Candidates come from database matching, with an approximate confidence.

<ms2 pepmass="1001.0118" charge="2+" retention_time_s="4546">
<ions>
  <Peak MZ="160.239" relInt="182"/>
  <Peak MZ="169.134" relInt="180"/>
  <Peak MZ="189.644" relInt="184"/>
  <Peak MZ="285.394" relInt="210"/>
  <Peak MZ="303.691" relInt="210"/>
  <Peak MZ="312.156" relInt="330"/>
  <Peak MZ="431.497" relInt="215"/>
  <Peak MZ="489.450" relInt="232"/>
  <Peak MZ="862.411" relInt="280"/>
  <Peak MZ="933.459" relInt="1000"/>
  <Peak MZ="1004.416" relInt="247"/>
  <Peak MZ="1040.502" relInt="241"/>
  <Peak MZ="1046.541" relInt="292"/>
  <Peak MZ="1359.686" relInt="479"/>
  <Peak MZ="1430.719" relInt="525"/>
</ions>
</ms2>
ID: LSELQAANQIAATNAAQMR [90%]
Calculated mass: 2000.0109 Da | Share of listed intensity explained: 60% | Cleavages seen: 5 of 18 | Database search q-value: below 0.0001 | Protein: Phage shock protein A homolog (ydjF, P54617) | Position in protein: 101-119 | Precursor neutral mass: 2000.009 Da | Order not fixed by the main ion series: L1-Q5, A7-Q9, A12-R19
Labelled peaks: b3-H2O = 312.156 | y8 = 862.411 | y9 = 933.459 | y10 = 1046.541 | y13 = 1359.686 | y14 = 1430.719

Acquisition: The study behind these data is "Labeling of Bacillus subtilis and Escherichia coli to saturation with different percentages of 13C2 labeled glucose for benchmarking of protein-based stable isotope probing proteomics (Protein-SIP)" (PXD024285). The study covers Escherichia coli and Bacillus subtilis subsp. subtilis 6051-HGW. Benchmark for protein-based stable isotope probing: Escherichia coli and Bacillus subtilis pure cultures were grown to saturation labeling with glucose in which 0 to 10% was replaced by single-carbon labeled 13C2 glucose (eight levels, triplicate cultures). Proteomes were measured to test algorithms estimating 13C content of peptides. Digestion enzyme: trypsin. The instrument was Q Exactive Plus, and the fragmentation method was HCD.